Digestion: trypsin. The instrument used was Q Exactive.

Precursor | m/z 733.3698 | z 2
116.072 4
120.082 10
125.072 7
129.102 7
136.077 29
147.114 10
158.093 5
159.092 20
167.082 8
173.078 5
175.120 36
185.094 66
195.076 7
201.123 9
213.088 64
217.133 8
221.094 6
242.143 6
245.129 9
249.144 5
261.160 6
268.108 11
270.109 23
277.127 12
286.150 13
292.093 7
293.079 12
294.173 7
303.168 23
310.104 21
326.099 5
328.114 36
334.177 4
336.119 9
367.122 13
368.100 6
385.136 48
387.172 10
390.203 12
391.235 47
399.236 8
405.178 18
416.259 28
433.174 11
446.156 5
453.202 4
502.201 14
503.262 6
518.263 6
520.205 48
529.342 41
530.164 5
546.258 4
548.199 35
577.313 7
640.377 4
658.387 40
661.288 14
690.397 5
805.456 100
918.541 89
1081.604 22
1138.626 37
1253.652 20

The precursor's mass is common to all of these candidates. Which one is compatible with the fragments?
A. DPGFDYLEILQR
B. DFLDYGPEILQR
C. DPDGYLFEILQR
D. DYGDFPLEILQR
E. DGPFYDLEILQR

Option C, DPDGYLFEILQR. Matched ions (b and y): 7 for A, 4 for B, 14 for C, 5 for D and 5 for E.

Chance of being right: 99%
Peak assignments: [(120.082, "imm(F)"), (136.077, "imm(Y)"), (158.093, "y1-NH3"), (175.120, "y1"), (185.094, "a2"), (195.076, "b2-H2O"), (213.088, "b2"), (221.094, "int. GY"), (261.160, "int. LF"), (270.109, "int. PDG"), (286.150, "y2-NH3"), (310.104, "b3-H2O"), (328.114, "b3"), (334.177, "int. GYL"), (336.119, "int. DGY"), (367.122, "b4-H2O"), (385.136, "b4"), (390.203, "int. LFE"), (399.236, "y3-NH3"), (416.259, "y3"), (433.174, "int. PDGY"), (520.205, "a5"), (529.342, "y4"), (546.258, "int. PDGYL"), (548.199, "b5"), (640.377, "y5-H2O"), (658.387, "y5"), (661.288, "b6"), (805.456, "y6"), (918.541, "y7"), (1081.604, "y8"), (1138.626, "y9"), (1253.652, "y10")]